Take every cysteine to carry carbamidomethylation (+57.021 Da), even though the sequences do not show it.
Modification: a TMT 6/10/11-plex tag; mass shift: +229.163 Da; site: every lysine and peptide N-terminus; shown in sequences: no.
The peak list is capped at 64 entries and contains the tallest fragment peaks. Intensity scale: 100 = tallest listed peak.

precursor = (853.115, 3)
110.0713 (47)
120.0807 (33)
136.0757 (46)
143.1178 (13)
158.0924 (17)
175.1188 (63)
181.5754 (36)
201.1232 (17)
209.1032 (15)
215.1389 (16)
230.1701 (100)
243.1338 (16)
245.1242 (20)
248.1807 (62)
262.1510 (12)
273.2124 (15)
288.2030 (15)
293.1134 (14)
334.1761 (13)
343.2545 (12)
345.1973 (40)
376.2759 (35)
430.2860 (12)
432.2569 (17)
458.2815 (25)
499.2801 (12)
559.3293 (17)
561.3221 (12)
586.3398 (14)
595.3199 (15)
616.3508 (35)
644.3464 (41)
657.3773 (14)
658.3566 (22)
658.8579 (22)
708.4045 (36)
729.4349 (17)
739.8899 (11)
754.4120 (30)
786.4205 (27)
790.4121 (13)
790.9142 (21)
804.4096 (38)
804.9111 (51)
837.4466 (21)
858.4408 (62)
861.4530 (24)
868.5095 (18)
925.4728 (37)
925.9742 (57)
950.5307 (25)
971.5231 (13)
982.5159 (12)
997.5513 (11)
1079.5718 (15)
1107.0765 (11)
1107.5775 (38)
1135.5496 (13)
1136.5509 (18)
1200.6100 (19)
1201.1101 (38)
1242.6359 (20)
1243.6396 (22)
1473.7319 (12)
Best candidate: DITGLREATEYEIELYGISR, confident, 99%
Modified residues: only the fixed ones | Elemental formula: C110[13C]4H182N27[15N]O38 | Explained intensity: 53% | Backbone bonds with an ion: 14 of 19 | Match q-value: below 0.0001 | Protein's organism: Mus musculus | Observed mass: 2556.323 Da | Stretches of unproven order: R6-E10, G17-I18
Peak identities:
175.1188 y1
262.1510 y2
432.2569 y4
595.3199 y5
708.4045 y6
837.4466 y7
950.5307 y8
1079.5718 y9
1242.6359 y10
1107.0765 y19^2
345.1973 b1
458.2815 b2
559.3293 b3
616.3508 b4
729.4349 b5
658.3566 b10^2
739.8899 b11^2
804.4096 b12^2
925.4728 b14^2
158.0924 y1-17
245.1242 y2-17
868.5095 b6-17
997.5513 b7-17
499.2801 b7-17^2
430.2860 a2
334.1761 int(LYG)
136.0757 imm Y
230.1701 intact tag
658.8579 b10^2+i
804.9111 b12^2+i
925.9742 b14^2+i
1243.6396 y10+i

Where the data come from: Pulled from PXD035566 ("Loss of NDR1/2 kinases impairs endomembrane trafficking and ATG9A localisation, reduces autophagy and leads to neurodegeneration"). Species sampled: Mus musculus. Conditions of this sample: strain: C57BL/6J background; material: hippocampus; time: postnatal day 20; extract: total proteome (phospho-enrichment flow-through), high-pH reversed-phase fraction; tmt mix: 5 control and 5 Ndr1/2 double knockout hippocampi; fraction: high-pH fraction 4. Digest: trypsin. How were the spectra acquired? On Orbitrap Eclipse, using HCD.